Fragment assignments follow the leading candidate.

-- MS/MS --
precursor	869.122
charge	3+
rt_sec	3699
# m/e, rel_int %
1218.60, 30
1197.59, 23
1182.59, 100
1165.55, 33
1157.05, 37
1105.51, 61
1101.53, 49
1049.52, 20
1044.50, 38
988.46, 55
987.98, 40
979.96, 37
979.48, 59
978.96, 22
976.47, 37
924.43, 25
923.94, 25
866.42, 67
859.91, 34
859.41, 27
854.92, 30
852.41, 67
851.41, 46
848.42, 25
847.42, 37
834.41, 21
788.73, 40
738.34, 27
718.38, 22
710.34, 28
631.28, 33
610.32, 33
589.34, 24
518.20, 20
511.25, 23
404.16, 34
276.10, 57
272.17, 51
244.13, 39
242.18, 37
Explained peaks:
1182.59 y22++
866.42 y8
788.73 y22+++
242.18 b2
710.34 y6
848.42 y8-H2O
1197.59 y11
834.41 y15++
Sequence: LKPGDQLVSVNKESMIGVSFEEAK (prob. 60%)
Neutral mass: 2604.344 Da
Likely interfering peptide: M[Oxidation]QQNIQELEEQLEEEESARQK [z=3] - b2 276.10, b3 404.16, b4 518.20, y5 589.34, b5 631.28, y6 718.38, y7 847.42, y8 976.47, y9 1105.51, y10 1218.60

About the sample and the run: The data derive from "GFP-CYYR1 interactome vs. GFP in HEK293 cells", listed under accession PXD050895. The sample was obtained from Homo sapiens. Recorded for this sample: strain: HEK293; material: cell lysate; extract: GFP-Trap affinity pull-down. Digested with trypsin. Fragmentation was carried out by HCD, with Q Exactive HF-X as the instrument.